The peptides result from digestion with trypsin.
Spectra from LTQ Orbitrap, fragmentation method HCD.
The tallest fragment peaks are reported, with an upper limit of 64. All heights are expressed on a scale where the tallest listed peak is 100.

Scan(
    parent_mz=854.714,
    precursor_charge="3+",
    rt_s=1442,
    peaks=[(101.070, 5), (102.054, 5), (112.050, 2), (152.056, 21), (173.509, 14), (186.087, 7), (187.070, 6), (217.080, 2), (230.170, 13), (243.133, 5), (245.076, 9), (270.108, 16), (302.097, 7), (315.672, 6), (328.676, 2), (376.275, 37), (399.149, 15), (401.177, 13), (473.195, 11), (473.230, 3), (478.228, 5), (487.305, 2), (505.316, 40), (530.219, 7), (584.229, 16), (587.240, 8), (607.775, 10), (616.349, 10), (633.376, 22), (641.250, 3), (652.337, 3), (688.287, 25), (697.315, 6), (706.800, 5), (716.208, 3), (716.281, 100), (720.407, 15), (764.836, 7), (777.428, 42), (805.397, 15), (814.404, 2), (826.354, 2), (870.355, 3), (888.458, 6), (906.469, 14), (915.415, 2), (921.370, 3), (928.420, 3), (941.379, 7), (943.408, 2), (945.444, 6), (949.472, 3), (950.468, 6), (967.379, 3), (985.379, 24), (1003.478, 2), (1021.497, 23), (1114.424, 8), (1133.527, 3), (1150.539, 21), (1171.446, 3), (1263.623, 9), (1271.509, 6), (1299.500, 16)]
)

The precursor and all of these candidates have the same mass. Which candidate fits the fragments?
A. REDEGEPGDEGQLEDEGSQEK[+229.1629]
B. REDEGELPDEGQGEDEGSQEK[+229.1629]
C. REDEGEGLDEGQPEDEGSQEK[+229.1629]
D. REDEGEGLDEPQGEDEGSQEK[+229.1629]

Answer A: REDEGEPGDEGQLEDEGSQEK[+229.1629]. The number of matched b and y ions is 19 for A, 13 for B, 13 for C and 13 for D.

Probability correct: 99%
Labelled peaks:
imm. Q	101.070
imm. E	102.054
internal GQ	186.087
internal EG	187.070
internal ED-28	217.080
whole tag	230.170
internal LE	243.133
internal ED	245.076
internal PGD	270.108
internal DEG	302.097
y1	376.275
internal EPGD	399.149
b3	401.177
y2-18	487.305
y2	505.316
b4	530.219
internal PGDEGQ	584.229
b5	587.240
y3-17	616.349
y3	633.376
b12-18(2+)	641.250
a6	688.287
b13(2+)	706.800
b6	716.281
y4	720.407
y5	777.428
b8	870.355
y6-18	888.458
y6	906.469
y15-17(2+)	915.415
b9-18	967.379
b9	985.379
y7-18	1003.478
y7	1021.497
b10	1114.424
y8	1150.539
b11	1171.446
y9	1263.623
a12	1271.509
b12	1299.500